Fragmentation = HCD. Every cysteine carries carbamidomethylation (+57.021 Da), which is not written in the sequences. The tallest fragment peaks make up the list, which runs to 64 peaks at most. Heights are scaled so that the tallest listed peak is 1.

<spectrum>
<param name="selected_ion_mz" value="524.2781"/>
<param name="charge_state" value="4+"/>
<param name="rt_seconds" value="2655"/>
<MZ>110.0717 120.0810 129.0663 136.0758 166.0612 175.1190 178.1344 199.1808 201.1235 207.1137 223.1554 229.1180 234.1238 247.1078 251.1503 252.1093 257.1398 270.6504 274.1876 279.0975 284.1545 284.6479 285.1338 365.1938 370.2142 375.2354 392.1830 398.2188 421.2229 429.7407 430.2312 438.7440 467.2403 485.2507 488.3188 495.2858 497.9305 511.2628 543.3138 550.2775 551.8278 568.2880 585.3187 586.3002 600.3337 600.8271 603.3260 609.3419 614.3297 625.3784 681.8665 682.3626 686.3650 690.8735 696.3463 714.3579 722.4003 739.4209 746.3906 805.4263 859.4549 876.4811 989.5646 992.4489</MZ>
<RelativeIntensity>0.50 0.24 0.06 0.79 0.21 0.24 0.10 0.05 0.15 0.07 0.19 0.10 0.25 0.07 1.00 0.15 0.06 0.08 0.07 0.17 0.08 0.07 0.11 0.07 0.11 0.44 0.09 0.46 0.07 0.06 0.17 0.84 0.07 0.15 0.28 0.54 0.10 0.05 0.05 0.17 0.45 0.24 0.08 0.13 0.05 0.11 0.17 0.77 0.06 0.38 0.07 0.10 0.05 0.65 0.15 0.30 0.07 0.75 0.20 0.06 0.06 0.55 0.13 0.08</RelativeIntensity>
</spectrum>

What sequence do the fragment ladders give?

Given a precursor m/z of 524.2781 and a charge of 4+, the neutral mass equals 2093.083 Da.

We read the y series from the C-terminus, starting from water plus a proton (19.018):
y1 175.1190: +156.1012 = R
y2 274.1876: +99.0686 = V
y3 375.2354: +101.0478 = T
y4 488.3188: +113.0834 = L/I
y5 625.3784: +137.0596 = H
y6 739.4209: +114.0425 = N
y7 876.4811: +137.0602 = H
y8 989.5646: +113.0835 = L/I
The gap from the last y ion to the whole peptide (MH+) is 1104.53, which corresponds to an unresolved gap

b ladder as read from the N-terminus, with a proton (1.007) as the base:
b2 251.1503: +250.1430 = maybe H + L/I; order not shown
b3 398.2188: +147.0685 = F
b4 485.2507: +87.0319 = S
b5 586.3002: +101.0495 = T
b6 714.3579: +128.0577 = Q
b8 992.4489: +278.0910 = maybe D + Y, or F + M, or M + M(+15.99); order not shown

b 992.4489 plus y 989.5646 differs from the neutral mass plus two protons by 113.08 = L/I

Result: [250.1430 Da]FSTQ[278.0910 Da]LLHNHLTVR, incomplete where a mass is shown. Each L may be isoleucine.

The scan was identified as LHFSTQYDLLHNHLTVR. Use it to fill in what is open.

LH weighs 250.143, for the gap of 250.1430.
YD weighs 278.090, for the gap of 278.0910.
Total: 2093.081 Da calculated, 2093.083 Da from the precursor.

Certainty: 0.99
Annotated peaks: {"immonium H": 110.0717, "immonium F": 120.0810, "immonium Y": 136.0758, "y1+": 175.1190, "internal-TV": 201.1235, "a2+": 223.1554, "internal-DL": 229.1180, "b4-H2O++": 234.1238, "b2+": 251.1503, "internal-HN": 252.1093, "internal-HF-CO": 257.1398, "y2+": 274.1876, "internal-YD": 279.0975, "b5-H2O++": 284.6479, "internal-HF": 285.1338, "internal-LHN": 365.1938, "y6++": 370.2142, "y3+": 375.2354, "internal-YDL": 392.1830, "b3+": 398.2188, "y7-H2O++": 429.7407, "y7-NH3++": 430.2312, "y7++": 438.7440, "b4-H2O+": 467.2403, "b4+": 485.2507, "y4+": 488.3188, "y8++": 495.2858, "y9-NH3++": 543.3138, "y9++": 551.8278, "b5-H2O+": 568.2880, "b5+": 586.3002, "y10-H2O++": 600.3337, "y10-NH3++": 600.8271, "y10++": 609.3419, "y5+": 625.3784, "y11-H2O++": 681.8665, "y11-NH3++": 682.3626, "a6+": 686.3650, "y11++": 690.8735, "b6-H2O+": 696.3463, "b6+": 714.3579, "y6-NH3+": 722.4003, "y6+": 739.4209, "y12-NH3++": 746.3906, "y13++": 805.4263, "y7-NH3+": 859.4549, "y7+": 876.4811, "y8+": 989.5646, "b8+": 992.4489}